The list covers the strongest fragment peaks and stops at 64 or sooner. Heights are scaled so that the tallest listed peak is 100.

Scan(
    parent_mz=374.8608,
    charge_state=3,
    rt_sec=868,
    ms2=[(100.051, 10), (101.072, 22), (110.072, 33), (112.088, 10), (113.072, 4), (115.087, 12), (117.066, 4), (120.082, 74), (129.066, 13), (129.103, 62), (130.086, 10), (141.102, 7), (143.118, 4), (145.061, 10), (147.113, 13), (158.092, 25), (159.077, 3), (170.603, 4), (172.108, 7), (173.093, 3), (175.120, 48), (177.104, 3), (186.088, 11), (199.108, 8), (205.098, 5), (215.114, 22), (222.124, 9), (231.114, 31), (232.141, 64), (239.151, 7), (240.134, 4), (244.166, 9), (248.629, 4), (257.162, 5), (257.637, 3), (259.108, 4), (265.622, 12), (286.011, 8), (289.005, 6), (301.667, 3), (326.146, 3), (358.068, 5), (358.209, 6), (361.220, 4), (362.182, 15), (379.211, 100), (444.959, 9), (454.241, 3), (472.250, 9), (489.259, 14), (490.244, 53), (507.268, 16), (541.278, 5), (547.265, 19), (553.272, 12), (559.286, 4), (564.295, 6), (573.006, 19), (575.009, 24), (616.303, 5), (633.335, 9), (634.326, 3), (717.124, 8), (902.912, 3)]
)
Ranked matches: {"KQTGGSGQFGR": "99%"}
Modifications: none
Chemical formula: C46H75N17O16
Monoisotopic mass: 1121.5578 Da
Share of listed intensity explained: 61%
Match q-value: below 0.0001
Observed mass: 1121.561 Da
Residues the ladder does not order: K1-Q2
Peak assignments: 101.07 = imm Q; 112.09 = imm R-NH3; 117.07 = internal GS-CO; 120.08 = imm F; 145.06 = internal GS; 158.09 = y1-NH3+; 159.08 = internal TG; 170.60 = b3-H2O++; 175.12 = y1+; 177.10 = internal FG-CO; 186.09 = internal GQ; 205.10 = internal FG; 215.11 = y2-NH3+; 232.14 = y2+; 239.15 = b2-H2O+; 240.13 = b2-NH3+; 257.16 = b2+; 358.21 = b3+; 362.18 = y3-NH3+; 379.21 = y3+; 454.24 = b5-H2O+; 472.25 = b5+; 489.26 = y4-H2O+; 490.24 = y4-NH3+; 507.27 = y4+; 541.28 = b6-H2O+; 547.27 = y5-NH3+; 559.29 = b6+; 564.30 = y5+; 616.30 = b7+

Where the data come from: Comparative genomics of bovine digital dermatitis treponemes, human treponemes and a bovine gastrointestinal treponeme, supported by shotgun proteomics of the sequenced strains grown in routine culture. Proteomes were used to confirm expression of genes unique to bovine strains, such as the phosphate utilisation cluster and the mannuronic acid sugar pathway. Experimental condition: material: cell pellet. The proteins underwent trypsin digestion. Measurements were performed with Q Exactive as the instrument.